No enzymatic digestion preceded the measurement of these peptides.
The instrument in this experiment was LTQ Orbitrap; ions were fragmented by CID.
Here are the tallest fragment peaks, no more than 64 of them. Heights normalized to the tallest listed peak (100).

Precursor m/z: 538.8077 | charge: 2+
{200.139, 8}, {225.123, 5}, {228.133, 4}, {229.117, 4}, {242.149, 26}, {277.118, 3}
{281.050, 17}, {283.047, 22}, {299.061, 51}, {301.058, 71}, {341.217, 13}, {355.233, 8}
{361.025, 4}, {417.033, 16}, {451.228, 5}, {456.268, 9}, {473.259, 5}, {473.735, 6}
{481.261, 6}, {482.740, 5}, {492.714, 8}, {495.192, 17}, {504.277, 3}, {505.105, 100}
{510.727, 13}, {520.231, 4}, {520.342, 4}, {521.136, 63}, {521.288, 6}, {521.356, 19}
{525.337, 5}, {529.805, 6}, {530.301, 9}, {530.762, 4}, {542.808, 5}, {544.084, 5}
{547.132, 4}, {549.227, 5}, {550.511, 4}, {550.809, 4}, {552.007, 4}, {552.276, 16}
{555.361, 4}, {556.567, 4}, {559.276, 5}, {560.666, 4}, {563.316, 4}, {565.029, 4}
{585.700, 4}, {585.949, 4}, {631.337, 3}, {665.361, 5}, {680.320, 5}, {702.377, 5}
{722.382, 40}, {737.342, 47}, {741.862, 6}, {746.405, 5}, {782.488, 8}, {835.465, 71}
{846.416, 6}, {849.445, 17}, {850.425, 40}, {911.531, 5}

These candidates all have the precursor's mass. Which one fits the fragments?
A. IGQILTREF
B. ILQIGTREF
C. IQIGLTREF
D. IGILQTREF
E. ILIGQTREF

IQIGLTREF, choice C. Matched b and y ion counts: 7 for A, 9 for B, 11 for C, 6 for D and 7 for E.

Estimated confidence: high
Peak annotations: 225.123 (b2-NH3+), 242.149 (b2+), 277.118 (y2-H2O+), 355.233 (b3+), 451.228 (y3+), 456.268 (b8++), 473.259 (y8-H2O++), 525.337 (b5+), 529.805 (p-H2O++), 552.276 (y4+), 665.361 (y5+), 722.382 (y6+), 782.488 (b7+), 835.465 (y7+), 911.531 (b8+)